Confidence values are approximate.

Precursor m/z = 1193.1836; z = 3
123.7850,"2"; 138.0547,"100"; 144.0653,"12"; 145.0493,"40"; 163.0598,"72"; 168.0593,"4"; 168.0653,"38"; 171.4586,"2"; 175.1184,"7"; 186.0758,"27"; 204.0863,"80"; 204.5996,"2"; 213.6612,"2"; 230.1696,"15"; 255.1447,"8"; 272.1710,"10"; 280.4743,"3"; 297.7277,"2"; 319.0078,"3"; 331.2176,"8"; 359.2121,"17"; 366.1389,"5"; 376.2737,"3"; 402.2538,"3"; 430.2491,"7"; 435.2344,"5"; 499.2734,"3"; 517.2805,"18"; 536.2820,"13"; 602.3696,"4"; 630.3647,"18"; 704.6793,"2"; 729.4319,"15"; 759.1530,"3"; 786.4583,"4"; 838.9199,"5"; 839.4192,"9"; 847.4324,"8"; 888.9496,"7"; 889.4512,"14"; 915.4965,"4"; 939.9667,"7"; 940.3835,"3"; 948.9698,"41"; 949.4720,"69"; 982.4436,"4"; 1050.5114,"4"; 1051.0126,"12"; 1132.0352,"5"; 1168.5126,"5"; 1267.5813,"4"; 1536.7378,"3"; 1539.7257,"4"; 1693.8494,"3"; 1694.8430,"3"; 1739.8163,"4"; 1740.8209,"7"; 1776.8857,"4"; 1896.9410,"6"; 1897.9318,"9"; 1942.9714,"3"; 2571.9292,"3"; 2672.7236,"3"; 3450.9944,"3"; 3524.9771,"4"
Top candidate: [+229.1629]-EASIVGENETYPR carrying about 1882 Da of N-glycan of unsettled composition, taking the precursor as the M+2 isotope peak
Estimated confidence: 90%
Measured neutral mass: 3576.529 Da
Peak labels: 138.0547 (HexNAc fragment oxonium); 204.0863 (HexNAc oxonium); 949.4720 (Y1(2+)+i); 948.9698 (Y1(2+)); 168.0653 (HexNAc-2H2O oxonium); 186.0758 (HexNAc-H2O oxonium); 630.3647 (b4); 517.2805 (b3); 359.2121 (b1); 729.4319 (b5); 230.1696 (tag ion); 536.2820 (y4); 144.0653 (HexNAc fragment oxonium); 272.1710 (y2); 1897.9318 (Y1+i); 331.2176 (a1); 847.4324 (Y0(2+)); 255.1447 (y2-NH3); 430.2491 (b2); 175.1184 (y1); 1896.9410 (Y1); 435.2344 (y3); 366.1389 (HexHexNAc oxonium); 1050.5114 (Y2(2+)); 915.4965 (b7); 602.3696 (a4); 786.4583 (b6); 1694.8430 (Y0+i); 499.2734 (b3-H2O); 1693.8494 (Y0); 402.2538 (a2)

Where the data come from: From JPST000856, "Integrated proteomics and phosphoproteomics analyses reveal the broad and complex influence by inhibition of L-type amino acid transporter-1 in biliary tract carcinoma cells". Taxon: Homo sapiens. Sample conditions: strain: KKU-213; material: biliary tract cancer cells; extract: whole proteome. enzyme=trypsin. For these measurements the instrument was Q Exactive.